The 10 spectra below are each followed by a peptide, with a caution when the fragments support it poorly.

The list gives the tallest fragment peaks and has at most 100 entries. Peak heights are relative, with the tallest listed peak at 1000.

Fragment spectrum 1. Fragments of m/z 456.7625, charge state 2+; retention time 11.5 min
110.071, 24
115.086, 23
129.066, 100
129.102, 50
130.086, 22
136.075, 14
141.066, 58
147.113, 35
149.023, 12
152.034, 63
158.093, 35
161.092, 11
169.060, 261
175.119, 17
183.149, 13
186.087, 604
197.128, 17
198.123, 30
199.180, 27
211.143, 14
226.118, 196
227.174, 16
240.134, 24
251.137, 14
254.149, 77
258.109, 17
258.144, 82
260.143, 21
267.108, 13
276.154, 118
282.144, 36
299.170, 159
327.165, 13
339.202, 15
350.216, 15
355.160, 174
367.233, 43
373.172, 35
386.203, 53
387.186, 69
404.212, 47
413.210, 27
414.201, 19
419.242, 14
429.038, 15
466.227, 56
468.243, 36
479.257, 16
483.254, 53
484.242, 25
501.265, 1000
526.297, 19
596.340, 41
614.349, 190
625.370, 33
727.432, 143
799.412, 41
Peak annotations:
y1	147.113
y2	276.154
y3	404.212
y4	501.265
y4^2+	251.137
y5	614.349
y6	727.432
b2	186.087
b3	299.170
y1-H2O	129.102
y1-NH3	130.086
y2-H2O	258.144
y3-H2O	386.203
y3-NH3	387.186
y4-H2O	483.254
y4-NH3	484.242
y5-H2O	596.340
y7-H2O^2+	419.242
b2-NH3	169.060
b3-NH3	282.144
a2	158.093
internal LP-CO	183.149
internal PQ-CO	198.123
internal LL-CO	199.180
internal LP	211.143
internal PQ	226.118
internal LL	227.174
internal QE	258.109
internal LPQ	339.202
internal PQE	355.160
internal LPQE	468.243
Putative peptide: GQLLPQEK (99%)
Monoisotopic mass: 911.5076 Da
Precursor mass error: +3.1 ppm

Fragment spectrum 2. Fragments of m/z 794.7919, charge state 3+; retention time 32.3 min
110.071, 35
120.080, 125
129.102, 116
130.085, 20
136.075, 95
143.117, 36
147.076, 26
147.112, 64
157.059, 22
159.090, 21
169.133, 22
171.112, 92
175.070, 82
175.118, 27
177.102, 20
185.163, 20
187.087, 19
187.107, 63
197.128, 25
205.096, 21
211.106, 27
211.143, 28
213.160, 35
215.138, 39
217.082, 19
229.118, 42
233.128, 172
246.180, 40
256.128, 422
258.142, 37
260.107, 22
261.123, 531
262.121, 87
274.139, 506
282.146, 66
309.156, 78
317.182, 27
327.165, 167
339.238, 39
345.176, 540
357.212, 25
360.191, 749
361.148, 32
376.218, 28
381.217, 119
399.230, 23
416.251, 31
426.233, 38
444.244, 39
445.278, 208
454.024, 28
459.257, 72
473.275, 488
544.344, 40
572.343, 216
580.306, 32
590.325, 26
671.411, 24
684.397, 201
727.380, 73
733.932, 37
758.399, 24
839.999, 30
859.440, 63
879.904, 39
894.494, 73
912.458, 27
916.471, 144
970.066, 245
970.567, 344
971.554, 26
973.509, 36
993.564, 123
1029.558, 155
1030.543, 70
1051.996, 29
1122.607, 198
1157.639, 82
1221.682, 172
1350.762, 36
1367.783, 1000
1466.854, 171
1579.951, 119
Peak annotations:
y1	147.112
y2	246.180
y7	859.440
y8	916.471
y9	1029.558
y10	1157.639
y12	1367.783
y12^2+	684.397
y13	1466.854
y13^2+	733.932
y14	1579.951
y15^2+	839.999
y17^2+	970.066
b2	175.070
b3	274.139
b4	345.176
b5	444.244
y1-H2O	129.102
y1-NH3	130.085
y3-H2O	357.212
y12-NH3	1350.762
b2-H2O	157.059
b3-H2O	256.128
b4-H2O	327.165
b5-H2O	426.233
a2	147.076
a4	317.182
a5	416.251
internal VA-CO	143.117
internal VP-CO	169.133
internal VA	171.112
internal VI-CO	185.163
internal SV	187.107
internal VP	197.128
internal EV-H2O	211.106
internal PL	211.143
internal VI	213.160
internal EV	229.118
internal PY-CO	233.128
internal SVA	258.142
internal PY	261.123
internal PLK	339.238
internal VPY	360.191
internal VPYV	459.257
internal PYVI	473.275
internal PYVIV	572.343
imm(Y)	136.075
y17^2+ iso1	970.567
Putative peptide: SSVAVPYVIVPLKIGQQEVEVK (99%)
Monoisotopic mass: 2381.3570 Da
Precursor mass error: -1.3 ppm

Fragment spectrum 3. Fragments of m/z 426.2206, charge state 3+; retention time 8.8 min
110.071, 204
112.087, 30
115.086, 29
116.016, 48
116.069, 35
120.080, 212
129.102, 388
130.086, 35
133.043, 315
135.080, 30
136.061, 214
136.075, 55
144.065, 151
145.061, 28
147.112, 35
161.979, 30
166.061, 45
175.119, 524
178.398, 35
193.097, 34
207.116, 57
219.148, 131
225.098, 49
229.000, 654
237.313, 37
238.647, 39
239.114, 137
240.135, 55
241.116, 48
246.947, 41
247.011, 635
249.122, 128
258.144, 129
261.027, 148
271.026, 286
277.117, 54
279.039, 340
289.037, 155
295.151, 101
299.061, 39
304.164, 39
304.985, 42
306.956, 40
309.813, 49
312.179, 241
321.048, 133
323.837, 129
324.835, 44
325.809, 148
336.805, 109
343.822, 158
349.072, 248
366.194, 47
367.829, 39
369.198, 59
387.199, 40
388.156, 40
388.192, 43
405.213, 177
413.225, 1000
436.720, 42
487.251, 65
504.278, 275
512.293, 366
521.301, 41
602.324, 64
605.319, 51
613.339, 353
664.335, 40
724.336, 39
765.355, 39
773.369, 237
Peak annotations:
y1	175.119
y2	312.179
y3	413.225
y3^2+	207.116
y4	512.293
y5	613.339
y6	773.369
y7^2+	436.720
b2	258.144
b3	405.213
b4	504.278
b6	765.355
y2-NH3	295.151
b2-H2O	240.135
b2-NH3	241.116
b3-H2O	387.199
b4-NH3	487.251
internal TH	239.114
internal EF-CO	249.122
internal EF	277.117
imm(H)	110.071
imm(R-NH3)	112.087
imm(F)	120.080
imm(C(cam))	133.043
Putative peptide: KEFVC(cam)TVTHR (99%)
Monoisotopic mass: 1275.6394 Da
Precursor mass error: +0.5 ppm

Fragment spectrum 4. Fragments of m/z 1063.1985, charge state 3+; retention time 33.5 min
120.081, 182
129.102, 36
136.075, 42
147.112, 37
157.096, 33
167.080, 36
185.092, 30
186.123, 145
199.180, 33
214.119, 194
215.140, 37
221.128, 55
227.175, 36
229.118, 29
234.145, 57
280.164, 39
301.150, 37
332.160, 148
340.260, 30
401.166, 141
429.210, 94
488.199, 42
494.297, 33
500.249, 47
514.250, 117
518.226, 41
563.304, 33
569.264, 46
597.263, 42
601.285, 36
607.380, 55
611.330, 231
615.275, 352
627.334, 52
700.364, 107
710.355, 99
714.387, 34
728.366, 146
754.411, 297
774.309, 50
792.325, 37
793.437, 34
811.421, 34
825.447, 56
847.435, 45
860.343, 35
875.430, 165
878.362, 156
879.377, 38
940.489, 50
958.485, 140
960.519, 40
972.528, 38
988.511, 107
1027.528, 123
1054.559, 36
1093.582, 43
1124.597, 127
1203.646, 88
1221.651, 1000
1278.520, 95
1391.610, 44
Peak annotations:
y1	147.112
y2	234.145
y4	494.297
y5	607.380
y7	793.437
y10	1124.597
y11	1221.651
y11^2+	611.330
b2	214.119
b3	301.150
b9	878.362
b13	1278.520
b14	1391.610
y1-H2O	129.102
y11-H2O	1203.646
y19-H2O^2+	1054.559
b8-NH3	774.309
a2	186.123
internal SP-CO	157.096
internal SP-H2O	167.080
internal SP	185.092
internal IL-CO	199.180
internal LT	215.140
internal IL	227.175
internal DI	229.118
internal PSF	332.160
internal PSTD	401.166
internal PPSF	429.210
internal PPSFA	500.249
internal PSTDI	514.250
internal PSFAD	518.226
internal PPSFAD	615.275
internal PSTDIL	627.334
imm(F)	120.081
Putative peptide: NVSSTC(cam)AASPSTDILTFTIPPSFADIFLSK (90%)
Monoisotopic mass: 3186.5795 Da
Precursor mass error: -1.8 ppm

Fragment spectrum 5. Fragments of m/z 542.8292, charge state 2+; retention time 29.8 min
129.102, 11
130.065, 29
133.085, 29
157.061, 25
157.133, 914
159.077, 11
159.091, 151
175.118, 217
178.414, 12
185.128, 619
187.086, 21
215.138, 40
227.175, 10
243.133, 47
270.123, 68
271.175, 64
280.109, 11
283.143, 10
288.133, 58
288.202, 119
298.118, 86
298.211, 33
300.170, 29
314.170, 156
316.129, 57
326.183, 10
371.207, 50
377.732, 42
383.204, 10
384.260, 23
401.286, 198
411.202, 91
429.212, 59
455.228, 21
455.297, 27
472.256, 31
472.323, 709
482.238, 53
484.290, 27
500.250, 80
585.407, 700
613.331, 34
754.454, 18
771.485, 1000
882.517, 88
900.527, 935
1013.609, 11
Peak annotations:
y1	175.118
y2	288.202
y3	401.286
y4	472.323
y5	585.407
y6	771.485
y7	900.527
y8	1013.609
b2	185.128
b3	314.170
b4	500.250
b5	613.331
y2-NH3	271.175
y3-NH3	384.260
y4-NH3	455.297
y6-NH3	754.454
y6-NH3^2+	377.732
y7-H2O	882.517
b4-H2O	482.238
a2	157.133
a4	472.256
internal LE-CO	215.138
internal LI	227.175
internal LE	243.133
internal EW-CO	288.133
internal EW-H2O	298.118
internal LAL	298.211
internal WL	300.170
internal EW	316.129
internal WLA	371.207
internal LEW-H2O	411.202
internal LEW	429.212
internal WLAL	484.290
imm(W)	159.091
Putative peptide: ALEWLALIR (99%)
Monoisotopic mass: 1083.6441 Da
Precursor mass error: -0.2 ppm

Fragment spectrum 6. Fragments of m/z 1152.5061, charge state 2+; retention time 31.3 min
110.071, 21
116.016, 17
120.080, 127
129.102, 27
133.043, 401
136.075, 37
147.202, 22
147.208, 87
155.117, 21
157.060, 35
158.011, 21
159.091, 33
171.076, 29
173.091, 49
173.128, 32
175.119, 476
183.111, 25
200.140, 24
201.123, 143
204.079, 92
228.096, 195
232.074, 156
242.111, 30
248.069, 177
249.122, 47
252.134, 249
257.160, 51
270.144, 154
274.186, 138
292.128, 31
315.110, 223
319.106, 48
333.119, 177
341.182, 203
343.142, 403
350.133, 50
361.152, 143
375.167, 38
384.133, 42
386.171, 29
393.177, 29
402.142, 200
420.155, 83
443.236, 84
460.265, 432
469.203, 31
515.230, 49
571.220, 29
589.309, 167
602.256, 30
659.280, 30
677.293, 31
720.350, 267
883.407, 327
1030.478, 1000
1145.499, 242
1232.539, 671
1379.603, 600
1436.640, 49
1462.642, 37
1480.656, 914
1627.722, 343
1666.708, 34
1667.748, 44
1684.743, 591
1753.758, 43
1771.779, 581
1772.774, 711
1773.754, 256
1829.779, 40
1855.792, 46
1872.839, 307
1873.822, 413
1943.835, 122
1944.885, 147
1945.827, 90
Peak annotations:
y1	175.119
y2	274.186
y3	460.265
y4	589.309
y5	720.350
y6	883.407
y7	1030.478
y8	1145.499
y9	1232.539
y10	1379.603
y11	1480.656
y12	1627.722
y13	1684.743
y14	1771.779
y15	1872.839
y16	1943.835
b2	201.123
b3	361.152
b7	677.293
y2-NH3	257.160
y3-NH3	443.236
y11-H2O	1462.642
y14-H2O	1753.758
y15-NH3	1855.792
b2-H2O	183.111
b3-H2O	343.142
b5-H2O	515.230
b6-H2O	602.256
b7-H2O	659.280
a2	173.128
internal AT	173.091
internal C(cam)A-CO	204.079
internal C(cam)A	232.074
internal SC(cam)	248.069
internal FT	249.122
internal SGF	292.128
internal SC(cam)A	319.106
internal FSD	350.133
internal TSGF	393.177
internal SC(cam)AT	420.155
internal FYME	571.220
imm(F)	120.080
imm(C(cam))	133.043
imm(Y)	136.075
imm(W)	159.091
y14 iso1	1772.774
Putative peptide: LSC(cam)ATSGFTFSDFYMEWVR (99%)
Monoisotopic mass: 2303.0027 Da
Precursor mass error: -2.2 ppm

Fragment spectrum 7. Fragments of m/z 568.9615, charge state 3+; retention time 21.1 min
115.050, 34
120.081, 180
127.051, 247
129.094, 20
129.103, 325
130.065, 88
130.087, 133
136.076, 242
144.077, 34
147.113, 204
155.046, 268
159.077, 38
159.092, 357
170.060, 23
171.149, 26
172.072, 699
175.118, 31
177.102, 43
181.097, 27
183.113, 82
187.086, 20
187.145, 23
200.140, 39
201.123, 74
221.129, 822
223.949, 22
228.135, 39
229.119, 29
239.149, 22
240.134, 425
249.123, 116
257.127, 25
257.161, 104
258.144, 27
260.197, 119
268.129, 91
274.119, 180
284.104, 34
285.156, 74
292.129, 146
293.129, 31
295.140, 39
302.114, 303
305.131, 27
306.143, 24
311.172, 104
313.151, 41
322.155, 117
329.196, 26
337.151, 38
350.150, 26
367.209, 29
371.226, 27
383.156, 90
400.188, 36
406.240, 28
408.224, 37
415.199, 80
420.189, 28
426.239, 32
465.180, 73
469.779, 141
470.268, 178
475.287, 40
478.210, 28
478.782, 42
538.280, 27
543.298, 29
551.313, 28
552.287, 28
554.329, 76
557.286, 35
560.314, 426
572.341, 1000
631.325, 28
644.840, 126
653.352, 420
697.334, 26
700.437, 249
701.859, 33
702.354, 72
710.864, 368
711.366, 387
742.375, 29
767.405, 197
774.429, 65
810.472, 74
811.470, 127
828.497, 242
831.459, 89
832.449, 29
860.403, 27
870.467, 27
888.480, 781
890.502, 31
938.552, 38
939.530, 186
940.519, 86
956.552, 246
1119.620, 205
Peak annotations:
y1	147.113
y2	260.197
y5	475.287
y6	572.341
y7	700.437
y8	828.497
y9	956.552
y9^2+	478.782
y10	1119.620
y10^2+	560.314
y11^2+	653.352
y12^2+	710.864
y13^2+	767.405
b2	172.072
b3	285.156
b4	400.188
y1-H2O	129.103
y1-NH3	130.087
y4-NH3^2+	201.123
y6-H2O	554.329
y8-NH3	811.470
y8-NH3^2+	406.240
y9-H2O	938.552
y9-NH3	939.530
y9-H2O^2+	469.779
y9-NH3^2+	470.268
y10-H2O^2+	551.313
y11-NH3^2+	644.840
y12-H2O^2+	701.859
y12-NH3^2+	702.354
b2-NH3	155.046
b3-NH3	268.129
b4-NH3	383.156
a2	144.077
a3	257.161
internal GG	115.050
internal GT	159.077
internal NL-CO	200.140
internal NL	228.135
internal LD	229.119
internal QQ	257.127
internal DW-CO	274.119
internal YQ	292.129
internal DW	302.114
internal PGGT	313.151
internal WY-CO	322.155
internal WY	350.150
internal LDW	415.199
internal YQQ	420.189
internal PGGTI	426.239
internal DWY	465.180
internal WYQ	478.210
imm(Y)	136.076
imm(W)	159.092
y12^2+ iso1	711.366
Putative peptide: GNLDWYQQKPGGTIK (99%)
Monoisotopic mass: 1703.8631 Da
Precursor mass error: -0.3 ppm

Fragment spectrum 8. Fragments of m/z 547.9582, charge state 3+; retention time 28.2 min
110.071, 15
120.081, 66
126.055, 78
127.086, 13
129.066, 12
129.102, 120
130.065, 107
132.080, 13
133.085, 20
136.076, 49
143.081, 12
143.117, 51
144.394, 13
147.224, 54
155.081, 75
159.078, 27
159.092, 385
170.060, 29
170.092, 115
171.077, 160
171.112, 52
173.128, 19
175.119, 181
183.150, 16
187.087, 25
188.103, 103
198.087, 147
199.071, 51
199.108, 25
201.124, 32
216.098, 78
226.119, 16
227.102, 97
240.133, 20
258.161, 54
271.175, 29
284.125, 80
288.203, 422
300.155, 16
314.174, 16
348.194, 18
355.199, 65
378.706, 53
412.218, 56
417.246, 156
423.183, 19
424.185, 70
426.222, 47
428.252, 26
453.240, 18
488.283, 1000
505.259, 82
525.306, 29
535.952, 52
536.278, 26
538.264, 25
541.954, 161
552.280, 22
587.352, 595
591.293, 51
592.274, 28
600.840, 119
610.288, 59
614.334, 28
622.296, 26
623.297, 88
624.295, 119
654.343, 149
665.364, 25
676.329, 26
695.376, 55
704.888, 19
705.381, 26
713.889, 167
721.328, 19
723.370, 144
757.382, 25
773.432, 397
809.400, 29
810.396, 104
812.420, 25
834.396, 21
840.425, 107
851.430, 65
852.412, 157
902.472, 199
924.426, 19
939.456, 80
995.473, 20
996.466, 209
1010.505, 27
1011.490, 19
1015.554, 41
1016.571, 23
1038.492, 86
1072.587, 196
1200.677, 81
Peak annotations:
y1	175.119
y2	288.203
y3	417.246
y4	488.283
y5	587.352
y6	773.432
y7	902.472
y8	1015.554
y9	1072.587
y10	1200.677
y10^2+	600.840
y11^2+	665.364
y12^2+	713.889
b2	216.098
y2-NH3	271.175
y6-NH3^2+	378.706
y12-H2O^2+	704.888
y12-NH3^2+	705.381
b2-H2O	198.087
b2-NH3	199.071
b4-H2O	424.185
b5-H2O	552.280
b6-NH3	610.288
b7-NH3	723.370
b8-H2O	851.430
b8-NH3	852.412
b8-H2O^2+	426.222
b9-NH3	1038.492
a2	188.103
p-H2O^3+	541.954
internal GL-CO	143.117
internal GL	171.112
internal PE-CO	199.108
internal PE	227.102
internal GLE	300.155
internal AEI	314.174
internal PEK	355.199
internal PEKG	412.218
internal EKGL	428.252
internal PEKGL	525.306
internal PEKGLE	654.343
imm(W)	159.092
Putative peptide: QSPEKGLEWVAEIR (99%)
Monoisotopic mass: 1640.8522 Da
Precursor mass error: +0.3 ppm

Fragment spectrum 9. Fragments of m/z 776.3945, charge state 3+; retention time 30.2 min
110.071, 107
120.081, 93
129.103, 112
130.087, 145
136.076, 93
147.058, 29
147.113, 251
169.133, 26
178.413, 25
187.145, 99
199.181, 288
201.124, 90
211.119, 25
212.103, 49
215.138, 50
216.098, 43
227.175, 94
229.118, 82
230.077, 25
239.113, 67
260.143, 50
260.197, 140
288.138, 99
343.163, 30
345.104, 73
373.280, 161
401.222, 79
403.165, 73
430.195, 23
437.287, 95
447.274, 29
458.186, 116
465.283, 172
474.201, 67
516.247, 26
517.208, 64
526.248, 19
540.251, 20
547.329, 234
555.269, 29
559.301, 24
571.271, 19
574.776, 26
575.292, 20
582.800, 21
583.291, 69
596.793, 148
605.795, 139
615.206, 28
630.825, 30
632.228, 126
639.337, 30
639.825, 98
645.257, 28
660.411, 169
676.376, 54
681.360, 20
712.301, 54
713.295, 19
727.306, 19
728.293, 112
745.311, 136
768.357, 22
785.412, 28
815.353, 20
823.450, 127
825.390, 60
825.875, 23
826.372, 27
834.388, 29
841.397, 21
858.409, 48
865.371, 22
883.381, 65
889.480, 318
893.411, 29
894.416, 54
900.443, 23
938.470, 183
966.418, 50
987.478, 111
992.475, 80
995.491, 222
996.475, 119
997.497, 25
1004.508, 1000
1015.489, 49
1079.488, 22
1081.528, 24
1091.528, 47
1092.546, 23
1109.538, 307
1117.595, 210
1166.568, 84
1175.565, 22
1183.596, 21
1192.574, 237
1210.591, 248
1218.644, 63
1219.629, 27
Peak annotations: -
Putative peptide: no confident match

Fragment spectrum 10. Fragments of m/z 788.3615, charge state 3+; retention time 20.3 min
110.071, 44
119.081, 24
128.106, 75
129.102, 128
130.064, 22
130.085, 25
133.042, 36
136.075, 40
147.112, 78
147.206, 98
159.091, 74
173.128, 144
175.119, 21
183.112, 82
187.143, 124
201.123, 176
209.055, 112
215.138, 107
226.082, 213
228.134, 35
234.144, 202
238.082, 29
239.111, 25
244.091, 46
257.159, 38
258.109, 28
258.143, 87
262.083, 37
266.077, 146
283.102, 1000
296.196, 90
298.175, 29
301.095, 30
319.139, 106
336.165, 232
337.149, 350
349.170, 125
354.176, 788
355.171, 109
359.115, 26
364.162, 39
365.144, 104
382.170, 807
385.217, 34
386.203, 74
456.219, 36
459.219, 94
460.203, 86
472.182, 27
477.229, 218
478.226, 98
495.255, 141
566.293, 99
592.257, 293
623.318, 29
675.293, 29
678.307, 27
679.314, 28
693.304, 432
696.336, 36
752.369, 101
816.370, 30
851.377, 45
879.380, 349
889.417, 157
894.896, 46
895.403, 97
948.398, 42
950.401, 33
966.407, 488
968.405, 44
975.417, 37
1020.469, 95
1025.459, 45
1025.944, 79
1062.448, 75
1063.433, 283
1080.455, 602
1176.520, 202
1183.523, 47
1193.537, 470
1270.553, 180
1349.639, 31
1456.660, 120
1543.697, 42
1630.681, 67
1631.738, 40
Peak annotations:
y1	147.112
y4	566.293
y5	752.369
y6	889.417
y7	1020.469
y8	1183.523
y9	1270.553
y11	1456.660
y12	1543.697
y14^2+	851.377
y15^2+	894.896
b2	201.123
y1-H2O	129.102
y1-NH3	130.085
y2-H2O	257.159
y2-NH3	258.143
y3-H2O	385.217
y3-NH3	386.203
y16-NH3^2+	966.407
b2-H2O	183.112
b3-H2O	296.196
a2	173.128
imm(H)	110.071
imm(C(cam))	133.042
imm(Y)	136.075
imm(W)	159.091
y15^2+ iso1	895.403
Putative peptide: VTITC(cam)SASSSVSYMHWYQQK (99%)
Monoisotopic mass: 2362.0722 Da
Precursor mass error: -4.0 ppm

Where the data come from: The protease used was trypsin. Instrument: Orbitrap Fusion Lumos, HCD.